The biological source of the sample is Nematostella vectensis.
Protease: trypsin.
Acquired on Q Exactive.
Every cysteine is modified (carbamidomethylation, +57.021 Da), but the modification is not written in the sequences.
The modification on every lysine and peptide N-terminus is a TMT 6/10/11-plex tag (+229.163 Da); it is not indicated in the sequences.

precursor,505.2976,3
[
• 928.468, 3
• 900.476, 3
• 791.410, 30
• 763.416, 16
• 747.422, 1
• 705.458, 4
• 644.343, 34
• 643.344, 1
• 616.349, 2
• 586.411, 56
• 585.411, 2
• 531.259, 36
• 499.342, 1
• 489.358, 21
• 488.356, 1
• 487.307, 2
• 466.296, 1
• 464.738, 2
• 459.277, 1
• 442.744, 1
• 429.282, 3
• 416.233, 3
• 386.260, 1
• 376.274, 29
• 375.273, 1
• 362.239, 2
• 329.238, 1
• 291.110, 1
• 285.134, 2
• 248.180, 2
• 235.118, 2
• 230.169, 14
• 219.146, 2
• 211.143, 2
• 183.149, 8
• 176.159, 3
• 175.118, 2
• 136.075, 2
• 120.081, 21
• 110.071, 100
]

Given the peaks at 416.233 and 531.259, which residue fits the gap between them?
Observed 115.026, residue mass 115.027, matched to aspartate (D).

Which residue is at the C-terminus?
K (lysine).

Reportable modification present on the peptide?
No, none to report.

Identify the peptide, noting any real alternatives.
GEDLFHPLK
Probability correct: 99%

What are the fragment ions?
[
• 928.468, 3 b6
• 900.476, 3 a6
• 791.410, 30 b5
• 763.416, 16 a5
• 747.422, 1 ?
• 705.458, 4 y4-H2O
• 644.343, 34 b4
• 643.344, 1 ?
• 616.349, 2 a4
• 586.411, 56 y3
• 585.411, 2 ?
• 531.259, 36 b3
• 499.342, 1 ?
• 489.358, 21 y2
• 488.356, 1 ?
• 487.307, 2 ?
• 466.296, 1 ?
• 464.738, 2 b6++
• 459.277, 1 ?
• 442.744, 1 ?
• 429.282, 3 ?
• 416.233, 3 b2
• 386.260, 1 ?
• 376.274, 29 y1
• 375.273, 1 ?
• 362.239, 2 y4++
• 329.238, 1 ?
• 291.110, 1 ?
• 285.134, 2 int. FH
• 248.180, 2 ?
• 235.118, 2 int. HP
• 230.169, 14 cleaved tag
• 219.146, 2 ?
• 211.143, 2 int. PL
• 183.149, 8 int. PL-CO
• 176.159, 3 ?
• 175.118, 2 ?
• 136.075, 2 ?
• 120.081, 21 immonium F
• 110.071, 100 immonium H
]

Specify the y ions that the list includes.
y1, y2, y3 and y4.

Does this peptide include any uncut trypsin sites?
No missed sites.